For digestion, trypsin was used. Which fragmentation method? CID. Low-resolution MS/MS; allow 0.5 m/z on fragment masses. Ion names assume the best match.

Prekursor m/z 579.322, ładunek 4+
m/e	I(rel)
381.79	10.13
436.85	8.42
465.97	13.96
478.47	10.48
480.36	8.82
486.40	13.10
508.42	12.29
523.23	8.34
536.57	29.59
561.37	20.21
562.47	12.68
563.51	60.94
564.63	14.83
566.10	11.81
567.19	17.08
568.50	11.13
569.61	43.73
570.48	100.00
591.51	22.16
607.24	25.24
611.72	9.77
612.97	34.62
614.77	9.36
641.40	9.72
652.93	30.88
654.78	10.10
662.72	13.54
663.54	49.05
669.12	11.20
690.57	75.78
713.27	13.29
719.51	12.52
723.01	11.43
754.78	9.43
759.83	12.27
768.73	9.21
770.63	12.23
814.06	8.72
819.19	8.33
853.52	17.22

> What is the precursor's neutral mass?
Subtract 1.00728 from the m/z and multiply the result by 4: 2313.259 Da.

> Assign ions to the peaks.
478.47 -> b4, 563.51 -> y10++, 591.51 -> y5 or b5, 612.97 -> y11++, 663.54 -> y12++, 713.27 -> y13++, 719.51 -> b13++, 770.63 -> y14++, 814.06 -> y15++

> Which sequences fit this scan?
1. K(+8)IIDIPSDVTVTFDGNHVTVK(+8) | almost certain, 99%

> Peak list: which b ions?
b4 and b13.

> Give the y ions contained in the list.
y10, y11, y12, y13, y14 and y15.

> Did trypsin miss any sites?
Count: 0.